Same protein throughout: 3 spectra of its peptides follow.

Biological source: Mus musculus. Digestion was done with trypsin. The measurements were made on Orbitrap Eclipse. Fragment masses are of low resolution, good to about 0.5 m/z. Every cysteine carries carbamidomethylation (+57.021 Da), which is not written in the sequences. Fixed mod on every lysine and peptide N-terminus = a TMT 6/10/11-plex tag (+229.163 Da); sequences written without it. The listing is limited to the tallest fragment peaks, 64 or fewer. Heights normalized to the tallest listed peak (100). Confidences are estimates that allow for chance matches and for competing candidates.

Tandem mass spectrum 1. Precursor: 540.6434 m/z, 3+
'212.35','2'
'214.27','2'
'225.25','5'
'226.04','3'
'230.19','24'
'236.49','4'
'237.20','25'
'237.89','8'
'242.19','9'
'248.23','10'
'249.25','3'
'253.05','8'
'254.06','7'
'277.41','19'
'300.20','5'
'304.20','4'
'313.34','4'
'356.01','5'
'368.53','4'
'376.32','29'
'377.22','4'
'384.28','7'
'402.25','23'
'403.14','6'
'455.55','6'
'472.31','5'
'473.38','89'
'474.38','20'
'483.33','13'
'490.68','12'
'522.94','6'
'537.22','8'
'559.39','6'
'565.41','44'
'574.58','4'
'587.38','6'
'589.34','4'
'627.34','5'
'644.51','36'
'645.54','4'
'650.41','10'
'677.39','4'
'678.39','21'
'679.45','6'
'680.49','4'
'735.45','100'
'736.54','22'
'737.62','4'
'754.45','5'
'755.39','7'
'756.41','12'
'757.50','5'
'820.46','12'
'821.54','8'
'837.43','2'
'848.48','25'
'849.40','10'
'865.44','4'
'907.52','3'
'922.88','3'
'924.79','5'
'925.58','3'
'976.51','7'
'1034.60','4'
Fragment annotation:
* 376.32 = y_1+ +K
* 473.38 = y_2+ +P
* 237.20 = y_2++
* 587.38 = y_3+ +N
* 644.51 = y_4+ +G
* 402.25 = b_2+ +GD
* 678.39 = b_4+ +YI
* 735.45 = b_5+ +G
* 848.48 = b_6+ +L
* 976.51 = b_7+ +Q
* 384.28 = b_2-H2O+
* 650.41 = a_4+
* 565.41 = b_3+ or b_9-H2O++
* 377.22 = y_1+ isotope
* 403.14 = b_2+ isotope
* 474.38 = y_2+ isotope
* 645.54 = y_4+ isotope
* 679.45 = b_4+ isotope
* 736.54 = b_5+ isotope
* 849.40 = b_6+ isotope
First choice: GDYIGLQGNPK
Estimated probability: 0.99

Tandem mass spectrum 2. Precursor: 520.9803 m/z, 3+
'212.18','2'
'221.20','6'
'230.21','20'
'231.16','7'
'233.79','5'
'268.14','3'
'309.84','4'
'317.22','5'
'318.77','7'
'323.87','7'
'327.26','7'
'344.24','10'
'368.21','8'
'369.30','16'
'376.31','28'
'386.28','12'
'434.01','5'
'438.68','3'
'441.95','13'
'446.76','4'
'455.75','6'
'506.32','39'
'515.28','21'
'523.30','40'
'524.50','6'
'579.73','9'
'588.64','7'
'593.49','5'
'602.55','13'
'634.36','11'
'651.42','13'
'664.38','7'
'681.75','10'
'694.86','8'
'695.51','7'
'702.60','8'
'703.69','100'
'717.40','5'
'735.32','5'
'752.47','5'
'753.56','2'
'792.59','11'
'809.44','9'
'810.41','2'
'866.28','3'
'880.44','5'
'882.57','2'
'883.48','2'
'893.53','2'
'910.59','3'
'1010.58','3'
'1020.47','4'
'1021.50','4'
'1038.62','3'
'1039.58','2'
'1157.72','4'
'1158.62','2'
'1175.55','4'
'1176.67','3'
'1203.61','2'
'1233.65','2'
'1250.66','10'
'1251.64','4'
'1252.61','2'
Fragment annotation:
* 376.31 = y_1+ +K
* 523.30 = y_2+ +F
* 651.42 = y_3+ +Q
* 880.44 = y_6+ +AGT
* 1175.55 = y_9+ +PPT
* 386.28 = b_1+ +R
* 910.59 = b_7+
* 455.75 = b_7++
* 1038.62 = b_8+ +Q
* 593.49 = b_9++ +F
* 506.32 = y_2-NH3+
* 634.36 = y_3-NH3+
* 664.38 = b_4-NH3+
* 893.53 = b_7-NH3+
* 446.76 = b_7-H2O++
* 809.44 = y_5+ or b_6+
* 515.28 = prec-H2O+++
* 524.50 = y_2+ isotope
* 1039.58 = b_8+ isotope
First choice: RPPTAGTQFK
Estimated probability: 0.99

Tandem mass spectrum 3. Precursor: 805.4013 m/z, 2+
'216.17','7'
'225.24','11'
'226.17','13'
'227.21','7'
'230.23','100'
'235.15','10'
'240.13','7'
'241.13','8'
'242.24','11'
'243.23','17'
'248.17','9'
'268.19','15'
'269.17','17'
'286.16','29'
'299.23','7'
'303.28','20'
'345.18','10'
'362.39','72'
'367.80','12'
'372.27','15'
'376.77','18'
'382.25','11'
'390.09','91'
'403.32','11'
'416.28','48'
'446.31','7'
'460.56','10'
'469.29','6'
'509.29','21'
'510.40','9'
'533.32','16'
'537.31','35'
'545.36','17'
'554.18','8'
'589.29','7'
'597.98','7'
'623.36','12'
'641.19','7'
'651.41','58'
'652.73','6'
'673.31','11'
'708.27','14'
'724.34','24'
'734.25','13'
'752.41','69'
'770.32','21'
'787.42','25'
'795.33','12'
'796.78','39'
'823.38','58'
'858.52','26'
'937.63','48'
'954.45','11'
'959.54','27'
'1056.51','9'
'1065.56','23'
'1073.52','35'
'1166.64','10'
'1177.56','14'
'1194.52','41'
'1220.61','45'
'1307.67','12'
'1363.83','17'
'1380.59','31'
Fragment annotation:
* 303.28 = y_2+ +QR
* 416.28 = y_3+ +L
* 545.36 = y_4+ +E
* 673.31 = y_5+ +Q
* 787.42 = y_6+ +N
* 858.52 = y_7+ +A
* 959.54 = y_8+ +T
* 1073.52 = y_9+ +N
* 1220.61 = y_10+ +F
* 390.09 = b_1+ +C
* 537.31 = b_2+ +F
* 651.41 = b_3+ +N
* 752.41 = b_4+ +T
* 823.38 = b_5+ +A
* 937.63 = b_6+ +N
* 1065.56 = b_7+ +Q
* 1194.52 = b_8+ +E
* 1307.67 = b_9+ +L
* 286.16 = y_2-NH3+
* 1056.51 = y_9-NH3+
* 1177.56 = b_8-NH3+
* 362.39 = a_1+
* 509.29 = a_2+
* 623.36 = a_3+
* 724.34 = a_4+
* 796.78 = prec-H2O++
First choice: CFNTANQELQR
Estimated probability: 0.99

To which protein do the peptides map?
Unconventional myosin-Ia (Myo1a, O88329).

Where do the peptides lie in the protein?
RPPTAGTQFK (559-568), CFNTANQELQR (812-822), GDYIGLQGNPK (871-881).

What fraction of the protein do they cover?
The protein has 1043 residues and they cover 32 of them (3%).